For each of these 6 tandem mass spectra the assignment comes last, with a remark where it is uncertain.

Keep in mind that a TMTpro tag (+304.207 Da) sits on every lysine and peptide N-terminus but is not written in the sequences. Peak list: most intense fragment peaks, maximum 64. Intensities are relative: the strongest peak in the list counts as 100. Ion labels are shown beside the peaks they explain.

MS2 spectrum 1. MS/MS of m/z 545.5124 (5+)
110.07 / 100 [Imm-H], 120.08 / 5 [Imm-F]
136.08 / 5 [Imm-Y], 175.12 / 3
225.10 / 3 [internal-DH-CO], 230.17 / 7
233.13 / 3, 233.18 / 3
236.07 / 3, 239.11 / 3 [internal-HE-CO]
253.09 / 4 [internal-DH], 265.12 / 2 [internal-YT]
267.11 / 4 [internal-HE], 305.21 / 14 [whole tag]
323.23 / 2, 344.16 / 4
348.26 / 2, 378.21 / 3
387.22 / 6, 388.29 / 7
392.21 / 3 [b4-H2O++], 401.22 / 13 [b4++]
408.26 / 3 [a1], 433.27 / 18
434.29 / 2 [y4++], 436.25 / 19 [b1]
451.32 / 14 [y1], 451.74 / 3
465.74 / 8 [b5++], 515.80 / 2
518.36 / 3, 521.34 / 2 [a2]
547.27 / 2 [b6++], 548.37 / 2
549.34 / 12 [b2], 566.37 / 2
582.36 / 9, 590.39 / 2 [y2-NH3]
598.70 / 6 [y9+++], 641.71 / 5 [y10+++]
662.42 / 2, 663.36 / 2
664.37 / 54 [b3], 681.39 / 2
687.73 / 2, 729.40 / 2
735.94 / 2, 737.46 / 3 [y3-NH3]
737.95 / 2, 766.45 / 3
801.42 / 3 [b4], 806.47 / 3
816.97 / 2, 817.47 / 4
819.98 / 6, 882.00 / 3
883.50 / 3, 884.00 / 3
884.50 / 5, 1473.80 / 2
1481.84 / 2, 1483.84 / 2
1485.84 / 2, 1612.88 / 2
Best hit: MLDHEYTTKEIFRK (prob. 0.99)
Residues whose order the peaks leave open: T7-E10, I11-R13

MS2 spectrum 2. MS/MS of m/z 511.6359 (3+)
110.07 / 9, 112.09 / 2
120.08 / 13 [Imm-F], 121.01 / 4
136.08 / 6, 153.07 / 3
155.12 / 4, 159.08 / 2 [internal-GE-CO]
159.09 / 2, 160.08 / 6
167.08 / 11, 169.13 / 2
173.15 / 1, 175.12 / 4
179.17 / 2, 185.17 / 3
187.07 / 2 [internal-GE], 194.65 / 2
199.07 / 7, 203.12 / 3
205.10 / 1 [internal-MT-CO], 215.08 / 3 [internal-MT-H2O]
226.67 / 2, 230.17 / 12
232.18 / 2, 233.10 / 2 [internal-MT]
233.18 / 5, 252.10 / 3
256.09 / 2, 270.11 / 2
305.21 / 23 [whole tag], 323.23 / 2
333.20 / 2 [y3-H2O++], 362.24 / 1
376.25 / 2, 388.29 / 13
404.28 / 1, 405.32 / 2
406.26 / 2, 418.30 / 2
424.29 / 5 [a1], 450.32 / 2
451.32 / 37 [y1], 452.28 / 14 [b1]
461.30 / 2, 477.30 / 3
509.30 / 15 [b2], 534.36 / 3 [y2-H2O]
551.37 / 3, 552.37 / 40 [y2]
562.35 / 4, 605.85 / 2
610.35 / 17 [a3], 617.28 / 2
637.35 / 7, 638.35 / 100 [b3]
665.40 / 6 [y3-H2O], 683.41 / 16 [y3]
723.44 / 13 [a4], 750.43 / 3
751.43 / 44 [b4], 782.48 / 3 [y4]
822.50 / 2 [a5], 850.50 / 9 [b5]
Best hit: FGELVMTK (prob. 0.99)
Residues whose order the peaks leave open: none

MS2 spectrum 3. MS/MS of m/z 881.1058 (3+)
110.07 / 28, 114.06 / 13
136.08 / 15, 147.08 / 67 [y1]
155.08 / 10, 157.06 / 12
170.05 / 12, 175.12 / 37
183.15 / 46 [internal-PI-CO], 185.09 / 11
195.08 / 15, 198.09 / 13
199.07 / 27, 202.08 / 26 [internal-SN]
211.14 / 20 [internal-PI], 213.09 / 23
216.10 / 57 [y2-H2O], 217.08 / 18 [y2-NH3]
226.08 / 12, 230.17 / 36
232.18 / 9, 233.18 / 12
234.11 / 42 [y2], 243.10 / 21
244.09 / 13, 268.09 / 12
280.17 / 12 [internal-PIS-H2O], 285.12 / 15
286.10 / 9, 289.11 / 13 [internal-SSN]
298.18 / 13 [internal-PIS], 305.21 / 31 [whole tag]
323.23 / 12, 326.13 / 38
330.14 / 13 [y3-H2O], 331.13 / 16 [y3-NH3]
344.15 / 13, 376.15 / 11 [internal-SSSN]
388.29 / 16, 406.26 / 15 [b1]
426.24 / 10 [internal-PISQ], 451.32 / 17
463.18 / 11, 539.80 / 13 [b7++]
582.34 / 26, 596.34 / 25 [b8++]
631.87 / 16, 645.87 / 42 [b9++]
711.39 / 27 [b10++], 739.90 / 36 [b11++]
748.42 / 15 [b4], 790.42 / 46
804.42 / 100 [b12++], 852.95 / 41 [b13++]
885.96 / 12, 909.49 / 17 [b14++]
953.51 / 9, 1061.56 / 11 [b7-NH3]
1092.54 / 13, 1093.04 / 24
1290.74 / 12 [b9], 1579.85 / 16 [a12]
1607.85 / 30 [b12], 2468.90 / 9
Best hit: TLNDRSSIVMGEPISQSSSNSQ (prob. 0.99)
Residues whose order the peaks leave open: L2-D4, R5-S7, S15-N20

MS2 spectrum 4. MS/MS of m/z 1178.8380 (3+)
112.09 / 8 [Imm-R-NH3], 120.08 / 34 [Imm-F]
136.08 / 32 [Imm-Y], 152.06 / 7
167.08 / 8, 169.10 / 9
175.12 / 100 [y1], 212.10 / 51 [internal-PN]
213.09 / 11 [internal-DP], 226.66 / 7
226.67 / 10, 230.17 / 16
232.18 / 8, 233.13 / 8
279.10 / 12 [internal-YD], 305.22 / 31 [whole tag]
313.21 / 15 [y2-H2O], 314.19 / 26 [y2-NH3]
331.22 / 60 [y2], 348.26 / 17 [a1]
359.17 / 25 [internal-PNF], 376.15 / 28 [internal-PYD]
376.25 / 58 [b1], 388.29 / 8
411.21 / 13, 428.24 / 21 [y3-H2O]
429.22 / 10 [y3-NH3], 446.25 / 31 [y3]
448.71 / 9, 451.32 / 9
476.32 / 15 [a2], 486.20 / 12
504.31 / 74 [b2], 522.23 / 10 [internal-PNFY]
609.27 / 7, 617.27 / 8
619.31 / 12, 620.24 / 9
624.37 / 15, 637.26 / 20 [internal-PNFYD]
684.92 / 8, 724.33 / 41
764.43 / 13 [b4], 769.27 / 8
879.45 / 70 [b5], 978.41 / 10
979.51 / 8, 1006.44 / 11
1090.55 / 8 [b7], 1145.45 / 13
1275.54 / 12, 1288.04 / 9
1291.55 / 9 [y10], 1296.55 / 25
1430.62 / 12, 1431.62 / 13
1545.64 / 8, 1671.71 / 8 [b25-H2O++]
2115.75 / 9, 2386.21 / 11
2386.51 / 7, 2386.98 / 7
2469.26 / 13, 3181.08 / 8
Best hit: AQPYDPNFYDETYDYGGFTM[Oxidation]MFDDRR (prob. 0.45); else AQPYDPNFYDETYDYGGFTMM[Oxidation]FDDRR (prob. 0.45)
Too few site-determining ions to place the modification firmly.

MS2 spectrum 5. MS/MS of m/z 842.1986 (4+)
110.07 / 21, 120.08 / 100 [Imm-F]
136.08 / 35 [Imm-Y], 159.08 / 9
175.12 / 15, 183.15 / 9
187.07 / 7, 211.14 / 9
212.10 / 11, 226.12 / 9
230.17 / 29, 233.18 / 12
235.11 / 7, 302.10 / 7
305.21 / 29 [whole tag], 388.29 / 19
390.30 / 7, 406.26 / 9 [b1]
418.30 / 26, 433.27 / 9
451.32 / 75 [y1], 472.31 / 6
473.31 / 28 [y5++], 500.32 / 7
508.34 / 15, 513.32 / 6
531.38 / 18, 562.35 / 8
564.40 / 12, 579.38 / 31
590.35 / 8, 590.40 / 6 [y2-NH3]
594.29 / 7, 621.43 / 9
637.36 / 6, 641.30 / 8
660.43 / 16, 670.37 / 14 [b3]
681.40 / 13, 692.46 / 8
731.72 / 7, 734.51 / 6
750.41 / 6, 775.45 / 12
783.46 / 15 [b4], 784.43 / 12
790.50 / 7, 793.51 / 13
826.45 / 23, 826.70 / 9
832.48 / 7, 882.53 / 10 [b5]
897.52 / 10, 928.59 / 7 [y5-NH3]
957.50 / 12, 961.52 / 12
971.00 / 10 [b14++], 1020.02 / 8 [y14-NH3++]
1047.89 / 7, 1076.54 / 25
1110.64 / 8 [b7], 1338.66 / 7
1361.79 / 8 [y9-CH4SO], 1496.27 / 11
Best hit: TTYLVLDEADRMLDM[Oxidation]GFEPQIRK (prob. 0.80); else TTYLVLDEADRM[Oxidation]LDMGFEPQIRK (prob. 0.05)
Too few site-determining ions to place the modification firmly.

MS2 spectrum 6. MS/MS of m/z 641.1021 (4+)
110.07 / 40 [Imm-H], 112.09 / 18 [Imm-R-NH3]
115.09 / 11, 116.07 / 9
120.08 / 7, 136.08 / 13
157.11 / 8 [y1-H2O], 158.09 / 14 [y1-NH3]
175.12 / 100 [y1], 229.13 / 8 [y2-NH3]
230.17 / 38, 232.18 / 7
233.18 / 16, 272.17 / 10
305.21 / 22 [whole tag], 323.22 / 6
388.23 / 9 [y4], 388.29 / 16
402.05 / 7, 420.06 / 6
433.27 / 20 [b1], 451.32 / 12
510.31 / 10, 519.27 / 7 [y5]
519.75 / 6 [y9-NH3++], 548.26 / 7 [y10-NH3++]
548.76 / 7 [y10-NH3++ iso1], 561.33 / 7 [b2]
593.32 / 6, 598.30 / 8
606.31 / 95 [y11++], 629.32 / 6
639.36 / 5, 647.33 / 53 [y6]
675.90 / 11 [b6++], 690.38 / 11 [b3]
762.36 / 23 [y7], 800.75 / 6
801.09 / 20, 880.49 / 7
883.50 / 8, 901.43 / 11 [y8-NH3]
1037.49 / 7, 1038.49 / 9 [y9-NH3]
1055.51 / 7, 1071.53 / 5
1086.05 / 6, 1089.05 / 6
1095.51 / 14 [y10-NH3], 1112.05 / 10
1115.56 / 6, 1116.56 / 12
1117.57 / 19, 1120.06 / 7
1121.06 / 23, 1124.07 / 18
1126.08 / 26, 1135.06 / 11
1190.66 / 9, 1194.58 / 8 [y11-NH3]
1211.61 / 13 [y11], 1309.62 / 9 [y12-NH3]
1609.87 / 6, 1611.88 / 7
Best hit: QQELKDVGHRDQMAAAR (prob. 0.99)
Residues whose order the peaks leave open: L4-D6, V7-R10

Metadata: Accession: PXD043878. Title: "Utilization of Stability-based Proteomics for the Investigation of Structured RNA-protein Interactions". The sample derives from Homo sapiens. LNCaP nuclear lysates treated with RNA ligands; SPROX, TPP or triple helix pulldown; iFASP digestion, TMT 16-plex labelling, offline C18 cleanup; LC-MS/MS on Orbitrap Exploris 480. Sample details: strain: LNCaP; material: nuclear lysate. Protein digestion was performed with trypsin. Instrument and fragmentation method: Orbitrap Exploris 480, HCD.